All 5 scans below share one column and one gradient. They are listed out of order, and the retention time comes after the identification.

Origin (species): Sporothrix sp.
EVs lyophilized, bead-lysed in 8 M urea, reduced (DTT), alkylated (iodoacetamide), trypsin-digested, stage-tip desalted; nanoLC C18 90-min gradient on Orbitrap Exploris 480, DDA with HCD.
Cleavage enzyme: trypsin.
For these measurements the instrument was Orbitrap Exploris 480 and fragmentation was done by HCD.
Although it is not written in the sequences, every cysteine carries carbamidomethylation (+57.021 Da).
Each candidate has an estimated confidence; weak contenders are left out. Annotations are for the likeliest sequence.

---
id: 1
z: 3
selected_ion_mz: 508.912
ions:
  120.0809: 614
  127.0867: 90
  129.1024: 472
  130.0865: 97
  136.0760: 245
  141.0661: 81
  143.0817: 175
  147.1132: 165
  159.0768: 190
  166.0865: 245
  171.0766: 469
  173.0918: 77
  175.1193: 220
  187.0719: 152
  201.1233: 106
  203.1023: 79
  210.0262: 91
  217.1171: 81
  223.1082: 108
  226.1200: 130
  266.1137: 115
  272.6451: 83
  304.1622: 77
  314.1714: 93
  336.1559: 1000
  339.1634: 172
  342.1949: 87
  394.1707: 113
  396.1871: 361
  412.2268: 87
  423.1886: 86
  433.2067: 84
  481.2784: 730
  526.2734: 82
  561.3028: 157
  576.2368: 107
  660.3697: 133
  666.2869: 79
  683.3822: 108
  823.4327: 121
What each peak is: 175.1193 = y1 +R, 304.1622 = y2 +E, 433.2067 = y3 +E, 561.3028 = y4 +K, 660.3697 = y5 +V, 823.4327 = y6 +Y, 526.2734 = y8^2 +DL, 272.6451 = y4-NH3^2, 136.0760 = imm. Y
Plausible peptides:
1) ENTEDLYVKEER (0.99)
RT (min): 33.8

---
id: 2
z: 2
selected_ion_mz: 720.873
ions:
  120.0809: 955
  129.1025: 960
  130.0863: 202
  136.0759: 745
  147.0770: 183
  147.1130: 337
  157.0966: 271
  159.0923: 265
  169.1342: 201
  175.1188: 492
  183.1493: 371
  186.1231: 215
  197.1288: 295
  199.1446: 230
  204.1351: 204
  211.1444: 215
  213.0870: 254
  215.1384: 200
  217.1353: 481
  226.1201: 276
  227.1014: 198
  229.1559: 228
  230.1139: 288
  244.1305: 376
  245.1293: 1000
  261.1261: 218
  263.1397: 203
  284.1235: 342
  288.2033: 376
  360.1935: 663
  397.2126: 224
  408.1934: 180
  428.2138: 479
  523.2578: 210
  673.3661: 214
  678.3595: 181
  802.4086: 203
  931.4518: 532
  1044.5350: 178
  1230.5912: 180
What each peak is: 175.1188 = y1 +R, 288.2033 = y2 +L, 673.3661 = y6, 802.4086 = y7 +E, 931.4518 = y8 +E, 1044.5350 = y9 +I, 1230.5912 = y11 +DA, 211.1444 = b2 +LP, 397.2126 = b4 +DA, 183.1493 = a2, 284.1235 = int(PDA), 428.2138 = int(QADL)
Plausible peptides:
1) LPDAIEEAQADLR (0.99)
RT (min): 74.8

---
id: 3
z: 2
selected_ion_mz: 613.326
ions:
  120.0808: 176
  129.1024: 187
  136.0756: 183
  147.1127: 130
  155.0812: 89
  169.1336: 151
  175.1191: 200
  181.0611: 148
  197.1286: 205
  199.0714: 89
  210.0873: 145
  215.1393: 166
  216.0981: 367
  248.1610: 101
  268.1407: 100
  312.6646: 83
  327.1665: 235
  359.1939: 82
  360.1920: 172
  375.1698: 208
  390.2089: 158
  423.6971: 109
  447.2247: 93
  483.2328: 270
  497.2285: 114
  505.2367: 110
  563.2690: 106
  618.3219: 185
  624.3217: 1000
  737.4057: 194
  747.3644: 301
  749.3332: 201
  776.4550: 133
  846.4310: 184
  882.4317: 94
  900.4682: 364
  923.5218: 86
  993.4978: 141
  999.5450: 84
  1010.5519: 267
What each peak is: 147.1127 = y1 +K, 248.1610 = y2 +T, 776.4550 = y7, 923.5218 = y8 +F, 1010.5519 = y9 +S, 216.0981 = b2 +SQ, 129.1024 = y1-H2O, 199.0714 = b2-NH3, 120.0808 = imm. F
Plausible peptides:
1) SQSFTQSLVTK (0.99)
Further peaks fit a co-eluting peptide: DGRPHEGPFVEIENSR (3+, m/z 613.63): 175.1191 = y1, 505.2367 = y4, 563.2690 = b5, 618.3219 = y5, 747.3644 = y6, 749.3332 = b7, 846.4310 = y7, 993.4978 = y8
RT (min): 46.0

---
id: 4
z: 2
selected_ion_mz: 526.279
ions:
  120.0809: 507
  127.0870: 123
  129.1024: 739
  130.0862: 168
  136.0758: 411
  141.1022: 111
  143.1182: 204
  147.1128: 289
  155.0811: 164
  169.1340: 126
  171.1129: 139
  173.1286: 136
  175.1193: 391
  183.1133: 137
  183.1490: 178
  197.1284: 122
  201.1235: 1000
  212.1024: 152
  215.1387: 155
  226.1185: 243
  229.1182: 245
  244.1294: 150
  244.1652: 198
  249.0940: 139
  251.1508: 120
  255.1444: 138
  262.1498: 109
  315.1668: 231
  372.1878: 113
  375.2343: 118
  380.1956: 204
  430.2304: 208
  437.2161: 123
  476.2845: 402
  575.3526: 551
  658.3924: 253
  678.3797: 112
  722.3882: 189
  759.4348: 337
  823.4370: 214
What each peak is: 175.1193 = y1 +R, 262.1498 = y2 +S, 375.2343 = y3 +L, 476.2845 = y4 +T, 575.3526 = y5 +V, 722.3882 = y6 +M[Oxidation], 823.4370 = y7 +T, 229.1182 = b2 +DL, 658.3924 = y6-CH4SO, 759.4348 = y7-CH4SO, 201.1235 = a2
Plausible peptides:
1) DLTM[Oxidation]VTLSR (0.99)
RT (min): 47.5

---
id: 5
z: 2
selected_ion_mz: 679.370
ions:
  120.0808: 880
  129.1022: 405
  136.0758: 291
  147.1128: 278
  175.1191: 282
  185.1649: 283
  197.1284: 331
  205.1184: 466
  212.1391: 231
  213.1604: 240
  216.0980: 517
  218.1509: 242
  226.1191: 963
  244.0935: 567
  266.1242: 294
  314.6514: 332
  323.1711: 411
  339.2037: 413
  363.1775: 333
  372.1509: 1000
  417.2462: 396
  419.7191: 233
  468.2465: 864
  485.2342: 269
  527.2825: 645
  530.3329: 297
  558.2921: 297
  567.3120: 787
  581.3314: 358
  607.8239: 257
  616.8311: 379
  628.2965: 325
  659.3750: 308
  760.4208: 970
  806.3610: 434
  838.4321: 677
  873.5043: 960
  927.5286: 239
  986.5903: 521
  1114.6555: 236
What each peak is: 147.1128 = y1 +K, 218.1509 = y2 +A, 417.2462 = y4 +AQ, 530.3329 = y5 +L, 659.3750 = y6 +E, 760.4208 = y7 +T, 873.5043 = y8 +L, 986.5903 = y9 +L, 1114.6555 = y10 +Q, 244.0935 = b2 +NE, 372.1509 = b3 +Q, 485.2342 = b4 +L, 129.1022 = y1-H2O, 216.0980 = a2
Plausible peptides:
1) NEQLLTELAQAK (0.99)
RT (min): 72.4